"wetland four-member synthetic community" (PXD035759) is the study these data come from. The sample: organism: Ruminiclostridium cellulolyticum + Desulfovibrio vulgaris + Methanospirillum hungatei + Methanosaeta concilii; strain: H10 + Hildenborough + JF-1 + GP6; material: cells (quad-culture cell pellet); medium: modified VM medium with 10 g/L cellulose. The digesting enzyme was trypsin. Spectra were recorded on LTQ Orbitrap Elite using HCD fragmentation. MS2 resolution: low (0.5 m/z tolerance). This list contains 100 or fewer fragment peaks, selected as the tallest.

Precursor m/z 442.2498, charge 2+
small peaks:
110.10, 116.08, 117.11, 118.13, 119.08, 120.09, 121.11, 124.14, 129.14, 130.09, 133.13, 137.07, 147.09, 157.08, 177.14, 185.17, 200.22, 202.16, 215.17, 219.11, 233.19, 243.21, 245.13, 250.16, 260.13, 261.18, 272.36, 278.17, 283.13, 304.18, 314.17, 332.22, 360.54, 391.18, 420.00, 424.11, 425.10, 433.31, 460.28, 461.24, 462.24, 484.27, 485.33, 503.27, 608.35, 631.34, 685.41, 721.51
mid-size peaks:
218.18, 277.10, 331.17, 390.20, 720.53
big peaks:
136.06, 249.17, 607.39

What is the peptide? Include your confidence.
YLFELAK (prob. 99%)

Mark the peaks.
120.09 is imm F, 129.14 is y1-H2O+, 147.09 is y1+, 200.22 is y2-H2O+, 218.18 is y2+, 249.17 is a2+, 277.10 is b2+, 331.17 is y3+, 424.11 is b3+, 433.31 is prec-H2O++, 460.28 is y4+, 607.39 is y5+, 608.35 is y5+ isotope, 720.53 is y6+, 721.51 is y6+ isotope